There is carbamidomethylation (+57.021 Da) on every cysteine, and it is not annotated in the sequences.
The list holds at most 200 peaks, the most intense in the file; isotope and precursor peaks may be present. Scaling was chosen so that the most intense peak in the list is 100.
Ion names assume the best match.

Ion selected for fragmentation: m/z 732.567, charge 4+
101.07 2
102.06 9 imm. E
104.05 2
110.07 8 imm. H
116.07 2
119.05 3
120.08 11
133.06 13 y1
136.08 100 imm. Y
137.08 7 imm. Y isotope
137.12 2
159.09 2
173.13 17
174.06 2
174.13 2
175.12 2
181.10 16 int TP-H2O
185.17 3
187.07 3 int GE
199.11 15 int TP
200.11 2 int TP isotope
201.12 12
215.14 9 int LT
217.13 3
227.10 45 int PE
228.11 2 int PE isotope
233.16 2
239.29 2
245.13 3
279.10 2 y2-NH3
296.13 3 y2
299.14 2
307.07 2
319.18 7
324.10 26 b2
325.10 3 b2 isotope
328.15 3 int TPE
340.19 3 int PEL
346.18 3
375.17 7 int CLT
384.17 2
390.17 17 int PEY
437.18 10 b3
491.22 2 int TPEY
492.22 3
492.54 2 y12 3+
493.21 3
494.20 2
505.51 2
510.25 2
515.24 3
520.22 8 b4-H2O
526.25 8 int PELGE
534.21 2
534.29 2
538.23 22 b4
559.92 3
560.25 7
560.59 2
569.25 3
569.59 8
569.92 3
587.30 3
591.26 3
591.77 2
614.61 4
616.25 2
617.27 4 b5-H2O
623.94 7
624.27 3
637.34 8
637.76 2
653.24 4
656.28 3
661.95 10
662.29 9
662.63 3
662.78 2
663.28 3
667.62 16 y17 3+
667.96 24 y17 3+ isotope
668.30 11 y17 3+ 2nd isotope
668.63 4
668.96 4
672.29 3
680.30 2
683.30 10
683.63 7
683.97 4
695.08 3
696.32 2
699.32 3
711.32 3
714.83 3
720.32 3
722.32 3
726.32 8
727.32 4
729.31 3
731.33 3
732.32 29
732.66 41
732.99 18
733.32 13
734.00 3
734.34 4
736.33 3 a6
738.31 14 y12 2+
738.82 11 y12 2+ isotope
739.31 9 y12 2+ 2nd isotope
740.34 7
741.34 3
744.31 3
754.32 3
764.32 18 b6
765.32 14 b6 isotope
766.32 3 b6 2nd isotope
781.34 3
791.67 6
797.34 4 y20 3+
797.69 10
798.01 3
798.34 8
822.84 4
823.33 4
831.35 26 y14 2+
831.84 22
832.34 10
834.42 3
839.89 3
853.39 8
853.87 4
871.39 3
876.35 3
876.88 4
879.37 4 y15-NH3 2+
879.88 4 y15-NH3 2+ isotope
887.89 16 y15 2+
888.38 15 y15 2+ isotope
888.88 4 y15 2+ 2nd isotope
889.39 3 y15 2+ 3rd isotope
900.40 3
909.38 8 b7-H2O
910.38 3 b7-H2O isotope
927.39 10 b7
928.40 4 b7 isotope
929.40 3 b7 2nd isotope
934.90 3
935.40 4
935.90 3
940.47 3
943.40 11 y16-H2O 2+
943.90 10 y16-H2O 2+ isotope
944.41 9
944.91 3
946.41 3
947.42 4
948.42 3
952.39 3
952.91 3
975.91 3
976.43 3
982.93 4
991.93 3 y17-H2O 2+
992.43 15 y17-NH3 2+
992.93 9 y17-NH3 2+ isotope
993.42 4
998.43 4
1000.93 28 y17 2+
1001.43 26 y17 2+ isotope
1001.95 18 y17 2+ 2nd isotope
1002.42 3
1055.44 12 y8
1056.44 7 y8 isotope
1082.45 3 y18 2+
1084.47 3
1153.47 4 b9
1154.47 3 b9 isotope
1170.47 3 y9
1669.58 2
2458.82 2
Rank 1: YCLTPEYPELGEPAHN(deam)HHAHNYYN 0.65; or YCLTPEYPELGEPAHNHHAHN(deam)YYN 0.30
The site of the modification is ambiguous.
Source protein: Calponin-1 (CNN1, P51911)
Residues: 272-295
Neutral mass: 2926.239 Da

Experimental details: Organism: Homo sapiens. The study characterizes the proteome of gland-confined prostate tumors and adjacent non-malignant prostate tissue from FFPE radical prostatectomy specimens. Each sample was mixed with a super-SILAC reference standard and fractionated before LC-MS/MS; this part holds fractions of a few individual samples. Precursor fragmentation: HCD.